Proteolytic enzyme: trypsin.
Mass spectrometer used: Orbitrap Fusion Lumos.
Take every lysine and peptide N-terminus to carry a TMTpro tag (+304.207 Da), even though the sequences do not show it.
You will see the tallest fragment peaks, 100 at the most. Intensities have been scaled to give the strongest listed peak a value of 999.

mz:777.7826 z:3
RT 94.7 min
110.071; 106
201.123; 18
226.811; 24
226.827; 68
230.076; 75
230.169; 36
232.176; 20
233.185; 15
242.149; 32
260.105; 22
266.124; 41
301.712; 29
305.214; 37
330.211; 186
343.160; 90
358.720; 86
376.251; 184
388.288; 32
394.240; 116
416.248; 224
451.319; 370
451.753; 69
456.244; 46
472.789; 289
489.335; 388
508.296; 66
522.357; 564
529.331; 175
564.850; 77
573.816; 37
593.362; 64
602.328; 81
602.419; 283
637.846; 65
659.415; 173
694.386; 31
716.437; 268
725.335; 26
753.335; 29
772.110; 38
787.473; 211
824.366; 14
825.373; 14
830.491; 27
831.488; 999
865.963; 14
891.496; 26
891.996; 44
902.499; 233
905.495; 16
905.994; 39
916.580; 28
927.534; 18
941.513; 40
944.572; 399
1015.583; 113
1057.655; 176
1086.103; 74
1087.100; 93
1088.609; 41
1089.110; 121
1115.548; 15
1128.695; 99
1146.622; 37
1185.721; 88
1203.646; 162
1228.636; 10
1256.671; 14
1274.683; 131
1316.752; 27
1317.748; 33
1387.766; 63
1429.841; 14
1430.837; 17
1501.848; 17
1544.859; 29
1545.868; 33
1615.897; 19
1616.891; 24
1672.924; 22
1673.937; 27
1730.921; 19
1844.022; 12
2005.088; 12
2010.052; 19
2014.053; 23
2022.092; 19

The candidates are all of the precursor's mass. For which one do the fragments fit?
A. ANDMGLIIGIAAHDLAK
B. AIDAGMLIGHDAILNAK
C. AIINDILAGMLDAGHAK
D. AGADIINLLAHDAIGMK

Final answer: C, AIINDILAGMLDAGHAK.

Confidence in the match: 99%
Annotated peaks: 451.319 [y1], 522.357 [y2], 659.415 [y3], 330.211 [y3²⁺], 716.437 [y4], 358.720 [y4²⁺], 787.473 [y5], 394.240 [y5²⁺], 902.499 [y6], 451.753 [y6²⁺], 1015.583 [y7], 508.296 [y7²⁺], 1146.622 [y8], 573.816 [y8²⁺], 1203.646 [y9], 602.328 [y9²⁺], 1274.683 [y10], 637.846 [y10²⁺], 1387.766 [y11], 694.386 [y11²⁺], 376.251 [b1], 489.335 [b2], 602.419 [b3], 831.488 [b5], 944.572 [b6], 1057.655 [b7], 1128.695 [b8], 1185.721 [b9], 1316.752 [b10], 1429.841 [b11], 1544.859 [b12], 1615.897 [b13], 1672.924 [b14], 905.495 [b15²⁺], 1256.671 [y10-H2O], 916.580 [a6], 772.110 [precursor-NH3³⁺], 230.076 [int ND], 242.149 [int LAG], 260.105 [int AGM], 266.124 [int AGH], 343.160 [int IND], 456.244 [int IIND], 110.071 [immonium H], 305.214 [intact tag], 1317.748 [b10 M+1], 1430.837 [b11 M+1], 1545.868 [b12 M+1], 1616.891 [b13 M+1], 1673.937 [b14 M+1]